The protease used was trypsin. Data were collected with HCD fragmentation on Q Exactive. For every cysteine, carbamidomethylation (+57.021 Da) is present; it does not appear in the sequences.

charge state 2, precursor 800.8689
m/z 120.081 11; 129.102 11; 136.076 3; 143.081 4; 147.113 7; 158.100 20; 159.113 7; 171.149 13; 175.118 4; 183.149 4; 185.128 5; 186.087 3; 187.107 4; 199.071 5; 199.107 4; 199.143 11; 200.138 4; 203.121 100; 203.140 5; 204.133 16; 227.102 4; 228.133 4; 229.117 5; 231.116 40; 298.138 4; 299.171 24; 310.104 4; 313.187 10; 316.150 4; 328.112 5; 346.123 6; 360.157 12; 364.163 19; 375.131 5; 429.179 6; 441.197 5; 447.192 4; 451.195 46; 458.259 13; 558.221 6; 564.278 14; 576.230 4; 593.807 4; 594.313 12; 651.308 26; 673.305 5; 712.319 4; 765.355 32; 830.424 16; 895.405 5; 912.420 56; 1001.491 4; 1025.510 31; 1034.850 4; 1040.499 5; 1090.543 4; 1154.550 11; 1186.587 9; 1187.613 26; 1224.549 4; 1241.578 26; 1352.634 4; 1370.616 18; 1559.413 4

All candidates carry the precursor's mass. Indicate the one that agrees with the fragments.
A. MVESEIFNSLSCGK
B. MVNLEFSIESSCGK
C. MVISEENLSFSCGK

Result: A, MVESEIFNSLSCGK. Compare the matched b and y ions: 16 for A, 6 for B and 7 for C.

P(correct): 0.99
Peak labels: 203.121: a2, 912.420: y8, 451.195: y4, 231.116: b2, 765.355: y7, 1025.510: y9, 1241.578: y11, 651.308: y6, 364.163: y3, 1370.616: y12, 204.133: y2, 564.278: y5, 360.157: b3, 129.102: y1-H2O, 1154.550: y10, 120.081: imm F, 147.113: y1, 346.123: int ESE, 558.221: b5-H2O, 429.179: b4-H2O, 328.112: int ESE-H2O, 229.117: int VE, 895.405: y8-NH3, 1224.549: y11-NH3, 447.192: b4, 298.138: int VES-H2O, 316.150: int VES, 576.230: b5, 187.107: y2-NH3